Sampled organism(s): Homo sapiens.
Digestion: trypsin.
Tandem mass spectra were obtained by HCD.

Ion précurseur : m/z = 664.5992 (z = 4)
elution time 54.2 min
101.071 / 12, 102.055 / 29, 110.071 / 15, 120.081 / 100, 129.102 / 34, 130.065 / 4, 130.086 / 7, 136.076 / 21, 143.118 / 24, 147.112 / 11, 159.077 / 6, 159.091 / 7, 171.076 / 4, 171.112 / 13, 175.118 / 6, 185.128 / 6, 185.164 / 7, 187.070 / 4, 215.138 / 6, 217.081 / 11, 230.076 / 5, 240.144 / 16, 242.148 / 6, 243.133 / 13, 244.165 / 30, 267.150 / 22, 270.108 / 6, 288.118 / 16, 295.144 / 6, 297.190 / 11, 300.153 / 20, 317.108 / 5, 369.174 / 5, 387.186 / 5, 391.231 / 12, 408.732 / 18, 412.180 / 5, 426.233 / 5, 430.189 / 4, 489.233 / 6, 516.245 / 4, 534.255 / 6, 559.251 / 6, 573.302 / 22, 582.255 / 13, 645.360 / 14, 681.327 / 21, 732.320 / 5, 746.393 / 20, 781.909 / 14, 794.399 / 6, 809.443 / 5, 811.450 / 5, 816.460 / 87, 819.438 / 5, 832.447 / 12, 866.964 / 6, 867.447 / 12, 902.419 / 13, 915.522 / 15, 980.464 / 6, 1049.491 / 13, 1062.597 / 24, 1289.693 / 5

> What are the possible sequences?
FFSEAVIEGLASDGGLFVPAKEFPK
Match probability: 99%

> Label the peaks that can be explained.
147.11 y(1)
244.17 y(2)
391.23 y(3)
816.46 y(7)
408.73 y(7)²⁺
915.52 y(8)
1062.60 y(9)
645.36 y(12)²⁺
746.39 y(14)²⁺
781.91 y(15)²⁺
866.96 y(17)²⁺
295.14 b(2)
582.26 b(5)
681.33 b(6)
794.40 b(7)
980.46 b(9)
129.10 y(1)-H2O
130.09 y(1)-NH3
267.15 a(2)
143.12 int(AV-CO)
159.08 int(AS)
171.11 int(AV)
185.13 int(LA)
187.07 int(EG)
215.14 int(IE-CO)
217.08 int(SE)
230.08 int(DGG)
242.15 int(GLA)
243.13 int(IE)
270.11 int(SEA-H2O)
288.12 int(SEA)
297.19 int(PAK)
300.15 int(EAV)
317.11 int(SDGG)
387.19 int(SEAV)
426.23 int(PAKE)
573.30 int(PAKEF)
102.06 Imm-E
120.08 Imm-F